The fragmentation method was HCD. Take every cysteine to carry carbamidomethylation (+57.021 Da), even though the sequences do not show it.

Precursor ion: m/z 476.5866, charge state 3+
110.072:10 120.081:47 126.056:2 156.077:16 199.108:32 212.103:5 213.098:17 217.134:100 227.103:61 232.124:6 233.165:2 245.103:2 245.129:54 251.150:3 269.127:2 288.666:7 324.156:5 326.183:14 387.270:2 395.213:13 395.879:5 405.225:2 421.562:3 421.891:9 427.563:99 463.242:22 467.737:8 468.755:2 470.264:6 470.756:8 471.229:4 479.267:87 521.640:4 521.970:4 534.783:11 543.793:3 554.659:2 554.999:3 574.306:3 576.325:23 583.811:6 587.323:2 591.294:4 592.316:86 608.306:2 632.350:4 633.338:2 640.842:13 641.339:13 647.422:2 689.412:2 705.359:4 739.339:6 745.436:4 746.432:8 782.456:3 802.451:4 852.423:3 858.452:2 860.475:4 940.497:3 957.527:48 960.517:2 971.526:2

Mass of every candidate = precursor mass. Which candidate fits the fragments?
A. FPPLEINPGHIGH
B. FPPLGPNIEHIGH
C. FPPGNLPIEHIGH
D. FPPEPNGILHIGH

Which one? D, FPPEPNGILHIGH.

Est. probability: 0.99
Assignments: 110.072 is immonium H; 120.081 is immonium F; 156.077 is y1; 199.108 is internal PE-CO; 212.103 is internal PN; 213.098 is y2; 217.134 is a2; 227.103 is internal PE; 232.124 is y4^2+; 245.129 is b2; 251.150 is internal LH; 269.127 is internal PNG; 288.666 is y5^2+; 324.156 is internal PPE; 326.183 is y3; 395.213 is y11^3+; 427.563 is y12^3+; 463.242 is y4; 470.756 is y9-NH3^2+; 471.229 is b4; 479.267 is y9^2+; 534.783 is y10-H2O^2+; 543.793 is y10^2+; 576.325 is y5; 592.316 is y11^2+; 608.306 is internal PEPNGI; 632.350 is internal PNGILH; 640.842 is y12^2+; 641.339 is y12^2+ isotope; 689.412 is y6; 739.339 is b7; 746.432 is y7; 852.423 is b8; 860.475 is y8; 940.497 is y9-NH3; 957.527 is y9